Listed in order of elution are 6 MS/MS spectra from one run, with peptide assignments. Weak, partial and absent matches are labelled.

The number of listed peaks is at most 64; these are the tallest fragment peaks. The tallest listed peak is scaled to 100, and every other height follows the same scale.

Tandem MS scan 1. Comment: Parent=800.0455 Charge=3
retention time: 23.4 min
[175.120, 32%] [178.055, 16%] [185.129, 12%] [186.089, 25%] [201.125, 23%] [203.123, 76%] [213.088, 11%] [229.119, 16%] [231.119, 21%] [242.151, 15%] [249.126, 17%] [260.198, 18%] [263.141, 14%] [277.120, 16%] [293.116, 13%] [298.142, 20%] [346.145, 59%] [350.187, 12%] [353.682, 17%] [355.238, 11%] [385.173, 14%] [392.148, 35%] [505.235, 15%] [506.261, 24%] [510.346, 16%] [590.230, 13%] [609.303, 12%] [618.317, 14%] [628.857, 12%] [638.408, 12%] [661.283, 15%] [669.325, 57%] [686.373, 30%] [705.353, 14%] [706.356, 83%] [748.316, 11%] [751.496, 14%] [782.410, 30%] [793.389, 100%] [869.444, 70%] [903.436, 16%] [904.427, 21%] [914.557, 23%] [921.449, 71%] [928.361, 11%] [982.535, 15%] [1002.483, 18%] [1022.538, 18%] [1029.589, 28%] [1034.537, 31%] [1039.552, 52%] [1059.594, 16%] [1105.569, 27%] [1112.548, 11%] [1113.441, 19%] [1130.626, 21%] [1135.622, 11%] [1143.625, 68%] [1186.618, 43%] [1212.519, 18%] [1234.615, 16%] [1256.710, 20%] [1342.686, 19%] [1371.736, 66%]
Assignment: no confident match
Measured neutral mass: 2397.115 Da

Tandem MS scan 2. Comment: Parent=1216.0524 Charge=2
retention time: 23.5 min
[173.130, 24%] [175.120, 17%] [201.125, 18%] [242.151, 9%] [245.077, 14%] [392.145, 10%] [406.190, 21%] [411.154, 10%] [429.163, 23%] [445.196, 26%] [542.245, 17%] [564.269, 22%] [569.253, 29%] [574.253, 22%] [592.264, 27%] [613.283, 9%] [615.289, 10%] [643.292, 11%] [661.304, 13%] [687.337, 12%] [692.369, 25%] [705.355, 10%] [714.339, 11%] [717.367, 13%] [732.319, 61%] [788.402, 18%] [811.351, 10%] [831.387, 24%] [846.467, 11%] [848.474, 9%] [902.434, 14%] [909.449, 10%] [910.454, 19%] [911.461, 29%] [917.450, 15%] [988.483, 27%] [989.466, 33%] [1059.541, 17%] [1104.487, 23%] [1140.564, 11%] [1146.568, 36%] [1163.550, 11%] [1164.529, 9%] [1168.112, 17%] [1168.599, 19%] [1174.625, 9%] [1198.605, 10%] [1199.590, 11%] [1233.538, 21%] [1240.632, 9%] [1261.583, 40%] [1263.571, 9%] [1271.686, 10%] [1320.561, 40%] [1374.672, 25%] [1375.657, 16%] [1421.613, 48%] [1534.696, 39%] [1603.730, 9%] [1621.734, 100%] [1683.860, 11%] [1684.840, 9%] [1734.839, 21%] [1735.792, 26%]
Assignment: TYM(+15.99)ELRSLTSEDSAVYYC(+57.02)AR
Estimated confidence: near certain, 99%
Mods: oxidation on M3 and carbamidomethylation on C18
Measured neutral mass: 2430.090 Da
Termini: one end was not made by the enzyme
Assigned peaks:
[173.130, 24%] [?] [175.120, 17%] [y1] [201.125, 18%] [?] [242.151, 9%] [?] [245.077, 14%] [?] [392.145, 10%] [?] [406.190, 21%] [y3] [411.154, 10%] [?] [429.163, 23%] [?] [445.196, 26%] [?] [542.245, 17%] [?] [564.269, 22%] [?] [569.253, 29%] [y4] [574.253, 22%] [?] [592.264, 27%] [?] [613.283, 9%] [?] [615.289, 10%] [?] [643.292, 11%] [?] [661.304, 13%] [?] [687.337, 12%] [?] [692.369, 25%] [?] [705.355, 10%] [?] [714.339, 11%] [?] [717.367, 13%] [?] [732.319, 61%] [y5] [788.402, 18%] [?] [811.351, 10%] [?] [831.387, 24%] [y6] [846.467, 11%] [?] [848.474, 9%] [?] [902.434, 14%] [y7] [909.449, 10%] [?] [910.454, 19%] [?] [911.461, 29%] [?] [917.450, 15%] [?] [988.483, 27%] [?] [989.466, 33%] [y8] [1059.541, 17%] [?] [1104.487, 23%] [y9] [1140.564, 11%] [?] [1146.568, 36%] [?] [1163.550, 11%] [?] [1164.529, 9%] [?] [1168.112, 17%] [?] [1168.599, 19%] [?] [1174.625, 9%] [?] [1198.605, 10%] [?] [1199.590, 11%] [?] [1233.538, 21%] [y10] [1240.632, 9%] [?] [1261.583, 40%] [?] [1263.571, 9%] [?] [1271.686, 10%] [?] [1320.561, 40%] [y11] [1374.672, 25%] [?] [1375.657, 16%] [?] [1421.613, 48%] [y12] [1534.696, 39%] [y13] [1603.730, 9%] [y14-H2O] [1621.734, 100%] [y14] [1683.860, 11%] [?] [1684.840, 9%] [?] [1734.839, 21%] [?] [1735.792, 26%] [?]

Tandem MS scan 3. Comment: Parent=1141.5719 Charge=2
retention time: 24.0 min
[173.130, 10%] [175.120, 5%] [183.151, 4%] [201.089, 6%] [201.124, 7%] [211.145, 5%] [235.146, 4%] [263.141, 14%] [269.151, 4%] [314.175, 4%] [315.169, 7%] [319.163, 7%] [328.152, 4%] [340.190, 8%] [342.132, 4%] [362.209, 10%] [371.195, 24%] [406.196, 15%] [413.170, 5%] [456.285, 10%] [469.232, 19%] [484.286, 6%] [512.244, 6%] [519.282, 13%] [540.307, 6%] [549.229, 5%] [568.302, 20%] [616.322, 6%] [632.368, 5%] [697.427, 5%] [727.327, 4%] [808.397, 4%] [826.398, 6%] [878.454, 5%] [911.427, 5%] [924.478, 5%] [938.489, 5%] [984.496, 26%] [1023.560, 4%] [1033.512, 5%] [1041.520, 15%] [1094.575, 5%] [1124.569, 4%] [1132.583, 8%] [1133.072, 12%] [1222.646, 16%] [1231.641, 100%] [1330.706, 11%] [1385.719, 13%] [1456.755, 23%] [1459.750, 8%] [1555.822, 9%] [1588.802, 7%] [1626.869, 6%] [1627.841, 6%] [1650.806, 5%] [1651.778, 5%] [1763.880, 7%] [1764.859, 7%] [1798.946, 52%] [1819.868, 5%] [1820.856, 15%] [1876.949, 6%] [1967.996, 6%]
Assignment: none found
Measured neutral mass: 2281.129 Da

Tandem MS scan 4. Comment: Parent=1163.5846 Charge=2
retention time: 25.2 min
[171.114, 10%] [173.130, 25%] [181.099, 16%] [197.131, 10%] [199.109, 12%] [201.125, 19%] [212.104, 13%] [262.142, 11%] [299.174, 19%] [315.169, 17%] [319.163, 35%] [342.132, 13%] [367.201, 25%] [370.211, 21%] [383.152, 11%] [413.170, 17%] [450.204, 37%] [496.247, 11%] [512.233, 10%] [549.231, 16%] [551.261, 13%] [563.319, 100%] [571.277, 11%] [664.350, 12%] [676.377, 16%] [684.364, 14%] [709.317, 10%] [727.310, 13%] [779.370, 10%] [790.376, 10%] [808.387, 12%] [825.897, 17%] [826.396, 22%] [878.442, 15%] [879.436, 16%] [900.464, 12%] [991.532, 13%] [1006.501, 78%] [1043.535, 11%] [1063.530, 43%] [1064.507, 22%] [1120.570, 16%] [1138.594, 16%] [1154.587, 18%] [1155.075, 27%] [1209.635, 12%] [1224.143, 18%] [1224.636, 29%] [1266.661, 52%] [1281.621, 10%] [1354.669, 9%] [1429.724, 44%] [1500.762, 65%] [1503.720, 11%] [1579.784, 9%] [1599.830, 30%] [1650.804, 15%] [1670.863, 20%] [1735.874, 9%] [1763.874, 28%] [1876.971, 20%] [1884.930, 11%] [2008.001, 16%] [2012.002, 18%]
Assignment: no peptide assigned
Measured neutral mass: 2325.155 Da

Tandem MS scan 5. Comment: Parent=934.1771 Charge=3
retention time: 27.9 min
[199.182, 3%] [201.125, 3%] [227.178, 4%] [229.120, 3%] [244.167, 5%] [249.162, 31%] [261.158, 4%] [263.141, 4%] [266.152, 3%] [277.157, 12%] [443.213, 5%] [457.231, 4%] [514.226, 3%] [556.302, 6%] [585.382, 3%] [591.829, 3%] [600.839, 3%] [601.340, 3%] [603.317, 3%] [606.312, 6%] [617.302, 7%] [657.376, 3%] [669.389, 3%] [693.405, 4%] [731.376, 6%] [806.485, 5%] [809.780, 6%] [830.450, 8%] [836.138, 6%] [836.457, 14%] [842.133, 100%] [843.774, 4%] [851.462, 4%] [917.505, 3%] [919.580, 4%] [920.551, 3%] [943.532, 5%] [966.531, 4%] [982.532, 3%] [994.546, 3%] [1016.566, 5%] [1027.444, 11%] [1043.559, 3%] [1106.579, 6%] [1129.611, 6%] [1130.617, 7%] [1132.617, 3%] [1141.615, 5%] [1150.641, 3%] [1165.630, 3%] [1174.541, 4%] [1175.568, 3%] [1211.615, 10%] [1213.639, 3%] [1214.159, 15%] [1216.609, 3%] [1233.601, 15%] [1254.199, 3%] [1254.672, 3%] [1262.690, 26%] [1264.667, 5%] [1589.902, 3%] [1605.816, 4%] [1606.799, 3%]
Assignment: YLPPATQVVLISATLPHEILEMTNK plus a sodium ion in place of a proton (+21.982 Da), site not determined
Estimated confidence: toss-up, 40%
Measured neutral mass: 2799.509 Da
Assigned peaks:
[199.182, 3%] [?] [201.125, 3%] [?] [227.178, 4%] [?] [229.120, 3%] [?] [244.167, 5%] [?] [249.162, 31%] [a2] [261.158, 4%] [y2] [263.141, 4%] [?] [266.152, 3%] [internal PPA] [277.157, 12%] [b2] [443.213, 5%] [?] [457.231, 4%] [?] [514.226, 3%] [?] [556.302, 6%] [?] [585.382, 3%] [?] [591.829, 3%] [?] [600.839, 3%] [?] [601.340, 3%] [?] [603.317, 3%] [?] [606.312, 6%] [?] [617.302, 7%] [y10^2+] [657.376, 3%] [?] [669.389, 3%] [?] [693.405, 4%] [?] [731.376, 6%] [?] [806.485, 5%] [?] [809.780, 6%] [y22^3+] [830.450, 8%] [y7-H2O] [836.138, 6%] [?] [836.457, 14%] [?] [842.133, 100%] [y23^3+] [843.774, 4%] [?] [851.462, 4%] [?] [917.505, 3%] [?] [919.580, 4%] [?] [920.551, 3%] [?] [943.532, 5%] [?] [966.531, 4%] [?] [982.532, 3%] [?] [994.546, 3%] [?] [1016.566, 5%] [?] [1027.444, 11%] [?] [1043.559, 3%] [?] [1106.579, 6%] [?] [1129.611, 6%] [?] [1130.617, 7%] [?] [1132.617, 3%] [?] [1141.615, 5%] [?] [1150.641, 3%] [?] [1165.630, 3%] [y21^2+] [1174.541, 4%] [?] [1175.568, 3%] [?] [1211.615, 10%] [?] [1213.639, 3%] [?] [1214.159, 15%] [y22^2+] [1216.609, 3%] [?] [1233.601, 15%] [y10] [1254.199, 3%] [?] [1254.672, 3%] [?] [1262.690, 26%] [y23^2+] [1264.667, 5%] [?] [1589.902, 3%] [?] [1605.816, 4%] [y14] [1606.799, 3%] [?]

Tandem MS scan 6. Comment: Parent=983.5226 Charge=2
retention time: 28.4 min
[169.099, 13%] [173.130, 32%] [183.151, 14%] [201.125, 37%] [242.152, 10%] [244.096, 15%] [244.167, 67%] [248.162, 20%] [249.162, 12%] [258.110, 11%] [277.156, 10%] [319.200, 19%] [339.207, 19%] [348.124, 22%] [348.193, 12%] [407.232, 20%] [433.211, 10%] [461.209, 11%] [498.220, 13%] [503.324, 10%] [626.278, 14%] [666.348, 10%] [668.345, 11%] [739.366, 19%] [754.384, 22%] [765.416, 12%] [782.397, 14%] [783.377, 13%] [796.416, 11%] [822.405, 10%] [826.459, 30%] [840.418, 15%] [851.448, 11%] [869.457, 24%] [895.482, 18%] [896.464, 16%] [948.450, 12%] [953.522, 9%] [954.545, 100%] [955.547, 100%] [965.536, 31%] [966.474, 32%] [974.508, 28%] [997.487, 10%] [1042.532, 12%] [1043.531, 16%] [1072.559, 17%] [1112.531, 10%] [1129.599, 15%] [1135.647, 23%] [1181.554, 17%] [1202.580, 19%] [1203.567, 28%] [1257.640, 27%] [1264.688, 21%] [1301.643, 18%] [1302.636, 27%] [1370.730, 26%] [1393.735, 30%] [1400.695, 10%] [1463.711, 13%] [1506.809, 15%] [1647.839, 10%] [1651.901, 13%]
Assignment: ENAPAIIFIDEIDAIATK with a sodium ion in place of a proton (+21.982 Da); the site is not settled
Estimated confidence: toss-up, 40%
Measured neutral mass: 1965.031 Da
Assigned peaks:
[169.099, 13%] [?] [173.130, 32%] [?] [183.151, 14%] [?] [201.125, 37%] [?] [242.152, 10%] [?] [244.096, 15%] [b2] [244.167, 67%] [?] [248.162, 20%] [y2] [249.162, 12%] [?] [258.110, 11%] [?] [277.156, 10%] [?] [319.200, 19%] [y3] [339.207, 19%] [?] [348.124, 22%] [?] [348.193, 12%] [?] [407.232, 20%] [?] [433.211, 10%] [?] [461.209, 11%] [?] [498.220, 13%] [?] [503.324, 10%] [y5] [626.278, 14%] [?] [666.348, 10%] [?] [668.345, 11%] [?] [739.366, 19%] [?] [754.384, 22%] [?] [765.416, 12%] [?] [782.397, 14%] [?] [783.377, 13%] [?] [796.416, 11%] [?] [822.405, 10%] [?] [826.459, 30%] [y15^2+] [840.418, 15%] [?] [851.448, 11%] [?] [869.457, 24%] [?] [895.482, 18%] [?] [896.464, 16%] [?] [948.450, 12%] [?] [953.522, 9%] [?] [954.545, 100%] [?] [955.547, 100%] [?] [965.536, 31%] [?] [966.474, 32%] [?] [974.508, 28%] [prec-H2O^2+] [997.487, 10%] [y9] [1042.532, 12%] [?] [1043.531, 16%] [?] [1072.559, 17%] [?] [1112.531, 10%] [?] [1129.599, 15%] [?] [1135.647, 23%] [?] [1181.554, 17%] [?] [1202.580, 19%] [?] [1203.567, 28%] [?] [1257.640, 27%] [y11] [1264.688, 21%] [?] [1301.643, 18%] [?] [1302.636, 27%] [?] [1370.730, 26%] [y12] [1393.735, 30%] [?] [1400.695, 10%] [?] [1463.711, 13%] [b13] [1506.809, 15%] [?] [1647.839, 10%] [b15] [1651.901, 13%] [y15]

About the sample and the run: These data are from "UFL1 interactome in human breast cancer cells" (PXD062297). The material is from Homo sapiens. The study seeks binding partners of UFL1 in breast cancer cells. Flag-tagged UFL1 was pulled down from MG132-treated MDA-MB-231 cells and co-precipitated proteins identified by mass spectrometry. Anti-Flag magnetic bead immunoprecipitation from NETN lysates, SDS-PAGE, Coomassie-stained lanes excised, in-gel trypsin digestion, peptides in 0.5% formic acid; nanoLC (EASY-nLC 1000) on Q Exactive Plus. Sample conditions: strain: MDA-MB-231; material: cells; genotype: stable expression of Flag-UFL1; treatment: MG132; anti-Flag pull-down of Flag-UFL1; time: 6 h MG132; extract: anti-Flag immunoprecipitate, in-gel tryptic digest. Protease for the digest: trypsin. Fragmentation mode: HCD.